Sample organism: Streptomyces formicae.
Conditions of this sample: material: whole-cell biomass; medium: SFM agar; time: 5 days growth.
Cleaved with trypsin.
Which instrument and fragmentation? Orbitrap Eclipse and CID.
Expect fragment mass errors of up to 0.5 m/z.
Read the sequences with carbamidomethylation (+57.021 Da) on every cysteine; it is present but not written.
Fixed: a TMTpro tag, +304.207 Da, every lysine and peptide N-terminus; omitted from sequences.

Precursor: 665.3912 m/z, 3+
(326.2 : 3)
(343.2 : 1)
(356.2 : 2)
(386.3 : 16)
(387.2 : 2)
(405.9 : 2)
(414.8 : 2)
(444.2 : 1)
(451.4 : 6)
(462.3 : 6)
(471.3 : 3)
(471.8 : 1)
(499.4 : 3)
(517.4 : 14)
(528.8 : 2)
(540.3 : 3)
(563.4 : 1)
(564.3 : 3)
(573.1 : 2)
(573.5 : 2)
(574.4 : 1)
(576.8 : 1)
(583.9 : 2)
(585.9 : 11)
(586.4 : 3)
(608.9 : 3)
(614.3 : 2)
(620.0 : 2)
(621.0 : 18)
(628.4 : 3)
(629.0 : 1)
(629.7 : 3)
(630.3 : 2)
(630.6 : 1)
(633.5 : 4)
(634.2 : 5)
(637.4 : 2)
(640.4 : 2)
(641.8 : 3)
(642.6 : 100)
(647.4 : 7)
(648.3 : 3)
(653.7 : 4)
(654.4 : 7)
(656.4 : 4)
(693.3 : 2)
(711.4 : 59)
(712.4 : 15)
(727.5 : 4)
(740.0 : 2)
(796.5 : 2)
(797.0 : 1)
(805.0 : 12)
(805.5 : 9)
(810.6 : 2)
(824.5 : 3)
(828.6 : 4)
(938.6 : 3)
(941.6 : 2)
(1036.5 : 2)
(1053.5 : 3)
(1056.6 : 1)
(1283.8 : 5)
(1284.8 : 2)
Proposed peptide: LVPLTLDNLPDLPNR (prob. 99%)
Mods: only the fixed ones
Formula: C84[13C]7H153N21[15N]2O26
Mass error: -0.7 ppm
Bond coverage: 9 of 14
Interpreted peaks:
mz,ion
356.2,y6^2
386.3,y3
387.2,y3 13C
517.4,b2
528.8,b7^2
585.9,b8^2
586.4,a3
614.3,y5
633.5,b9-H2O^2
642.6,b9^2
711.4,y6
712.4,y6 13C
727.5,b4
805.0,b12^2
824.5,y7
828.6,b5
938.6,y8
1053.5,y9
1283.8,b9
1284.8,b9 13C